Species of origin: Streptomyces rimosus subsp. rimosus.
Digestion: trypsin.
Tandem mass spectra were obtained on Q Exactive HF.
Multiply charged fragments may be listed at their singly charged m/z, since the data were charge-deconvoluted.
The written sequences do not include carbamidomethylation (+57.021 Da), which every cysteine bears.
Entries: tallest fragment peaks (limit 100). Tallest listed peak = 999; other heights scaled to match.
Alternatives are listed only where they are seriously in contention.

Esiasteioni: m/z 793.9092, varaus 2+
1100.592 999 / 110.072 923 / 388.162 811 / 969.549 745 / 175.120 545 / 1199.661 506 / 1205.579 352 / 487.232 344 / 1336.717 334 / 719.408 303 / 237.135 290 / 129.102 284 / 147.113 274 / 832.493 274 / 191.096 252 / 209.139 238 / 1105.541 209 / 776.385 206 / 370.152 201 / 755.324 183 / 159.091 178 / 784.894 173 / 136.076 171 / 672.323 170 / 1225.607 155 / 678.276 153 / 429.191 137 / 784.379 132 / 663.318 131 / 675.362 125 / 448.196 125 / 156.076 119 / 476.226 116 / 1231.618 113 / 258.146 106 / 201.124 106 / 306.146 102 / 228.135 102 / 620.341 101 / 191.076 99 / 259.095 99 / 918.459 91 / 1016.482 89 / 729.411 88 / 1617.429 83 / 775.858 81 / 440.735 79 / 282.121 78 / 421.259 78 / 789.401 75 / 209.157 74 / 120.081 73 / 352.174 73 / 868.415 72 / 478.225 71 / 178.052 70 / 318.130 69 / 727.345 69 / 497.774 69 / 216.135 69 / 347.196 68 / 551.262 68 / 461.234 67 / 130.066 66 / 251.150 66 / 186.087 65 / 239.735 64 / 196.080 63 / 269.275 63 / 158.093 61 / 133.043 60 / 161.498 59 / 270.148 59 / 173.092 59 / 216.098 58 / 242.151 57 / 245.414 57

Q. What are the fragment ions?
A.
175.120,y1
620.341,y6
719.408,y7
832.493,y8
969.549,y9
1100.592,y10
1199.661,y11
1336.717,y12
388.162,b3
487.232,b4
755.324,b6
868.415,b7
158.093,y1-NH3
370.152,b3-H2O
201.124,int TV
209.139,int HV-CO
237.135,int HV
251.150,int HI
258.146,int VTG
110.072,immonium H
136.076,immonium Y

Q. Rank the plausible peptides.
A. YSHVMHIVSTVTGR
Probability correct: 99%
Not ruled out: n/a